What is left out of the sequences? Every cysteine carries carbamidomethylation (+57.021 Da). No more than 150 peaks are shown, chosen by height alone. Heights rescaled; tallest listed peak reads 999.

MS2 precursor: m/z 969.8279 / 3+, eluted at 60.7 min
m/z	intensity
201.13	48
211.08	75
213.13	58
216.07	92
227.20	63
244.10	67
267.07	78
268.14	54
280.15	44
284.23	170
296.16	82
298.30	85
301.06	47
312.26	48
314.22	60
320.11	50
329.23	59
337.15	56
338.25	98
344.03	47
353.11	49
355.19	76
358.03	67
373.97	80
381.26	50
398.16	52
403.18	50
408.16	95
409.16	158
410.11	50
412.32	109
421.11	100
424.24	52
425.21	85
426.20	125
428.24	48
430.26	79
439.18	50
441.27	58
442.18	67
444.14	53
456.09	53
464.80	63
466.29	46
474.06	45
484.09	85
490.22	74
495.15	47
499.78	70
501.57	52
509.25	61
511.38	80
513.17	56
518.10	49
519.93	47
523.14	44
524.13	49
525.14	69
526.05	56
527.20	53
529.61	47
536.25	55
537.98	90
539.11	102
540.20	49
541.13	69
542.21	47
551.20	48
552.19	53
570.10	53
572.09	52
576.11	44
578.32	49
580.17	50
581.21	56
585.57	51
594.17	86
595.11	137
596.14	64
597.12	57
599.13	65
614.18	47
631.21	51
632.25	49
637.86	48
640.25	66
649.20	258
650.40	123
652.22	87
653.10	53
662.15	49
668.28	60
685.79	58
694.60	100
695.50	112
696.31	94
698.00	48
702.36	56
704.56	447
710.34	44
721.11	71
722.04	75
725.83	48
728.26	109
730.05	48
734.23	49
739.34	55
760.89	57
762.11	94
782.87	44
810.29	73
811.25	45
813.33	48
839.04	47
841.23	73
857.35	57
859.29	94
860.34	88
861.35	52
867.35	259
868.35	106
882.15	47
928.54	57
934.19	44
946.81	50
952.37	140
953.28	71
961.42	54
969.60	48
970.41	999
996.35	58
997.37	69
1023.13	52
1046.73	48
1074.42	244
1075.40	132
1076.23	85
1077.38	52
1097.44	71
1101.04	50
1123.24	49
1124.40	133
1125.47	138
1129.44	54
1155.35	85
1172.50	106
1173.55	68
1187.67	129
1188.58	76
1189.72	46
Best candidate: KYEDLPLSQLLSLPADQEGNTWAYR
ID confidence: almost certain, 99%
Mods: none
Calculated monoisotopic mass: 2906.4450 Da
Mass error: +5.8 ppm
Intensity explained: 22%
Bonds covered: 12 of 24
Source protein: Polyketide synthase PksN (pksN, O31782)
Location: 5169-5193
Stretches of unproven order: K1-E3, D4-L5, P6-L7, S8-Q9, L10-S12, P14-D16, N20-T21, A23-R25
Annotation: 320.11 is y2-H2O+, 409.16 is y3+, 410.11 is y3+ isotope, 421.11 is b3+, 518.10 is b4-H2O+, 595.11 is y4+, 596.14 is y4+ isotope, 631.21 is b5-H2O+, 649.20 is b5+, 704.56 is y12++, 728.26 is b6-H2O+, 760.89 is y13++, 810.29 is y6+, 811.25 is y6+ isotope, 859.29 is b7+, 867.35 is y7+, 868.35 is y7+ isotope, 996.35 is y8+, 1074.42 is b9+, 1075.40 is b9+ isotope, 1124.40 is y9+

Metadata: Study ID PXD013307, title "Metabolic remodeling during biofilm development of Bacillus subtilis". Sample organism: Bacillus subtilis subsp. subtilis NCIB 3610 = ATCC 6051 = DSM 10. Conditions of this sample: strain: NCIB 3610; material: pellicle biofilm cells; time: 32 h. Digestion enzyme: trypsin. Precursor fragmentation: HCD. MS2 resolution: low (0.5 m/z tolerance).